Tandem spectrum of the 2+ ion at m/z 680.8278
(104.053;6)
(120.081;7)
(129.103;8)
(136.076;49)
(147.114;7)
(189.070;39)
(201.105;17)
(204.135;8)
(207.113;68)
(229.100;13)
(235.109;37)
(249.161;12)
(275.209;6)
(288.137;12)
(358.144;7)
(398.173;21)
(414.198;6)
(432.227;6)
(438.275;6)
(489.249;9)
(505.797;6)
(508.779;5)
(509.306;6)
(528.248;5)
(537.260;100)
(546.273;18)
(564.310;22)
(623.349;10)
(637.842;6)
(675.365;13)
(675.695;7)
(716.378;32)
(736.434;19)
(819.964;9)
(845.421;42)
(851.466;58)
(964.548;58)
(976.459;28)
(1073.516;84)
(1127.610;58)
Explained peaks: Imm-M 104.053 | y1-H2O 129.103 | y1 147.114 | b2 189.070 | int. PM-CO 201.105 | y2 204.135 | int. PM 229.100 | b3 288.137 | int. PME 358.144 | y4 432.227 | y5 489.249 | int. PMEGL 528.248 | y11(2+) 537.260 | y6 546.273 | y8 716.378 | y9 845.421 | y10 976.459 | y11 1073.516
Proposed sequence: MGVPMEGLGGPMGK
Match probability: 99%
Elemental formula: C57H97N15O17S3 | Protein: Heat shock protein Hsp20 (hsp20, Q6LZE5) | Location: 19-32 | Organism: Methanococcus maripaludis | Peptide ends: one end was not made by the enzyme

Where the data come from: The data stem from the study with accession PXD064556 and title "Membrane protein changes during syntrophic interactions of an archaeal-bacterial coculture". The study's record names Nitratidesulfovibrio vulgaris str. Hildenborough and Methanococcus maripaludis S2. The sample: treatment: monoculture; material: whole cells; medium: CCMA medium, anaerobic, 37 °C; time: stationary phase. Cleaved with trypsin. These are HCD spectra acquired on Orbitrap Exploris 480.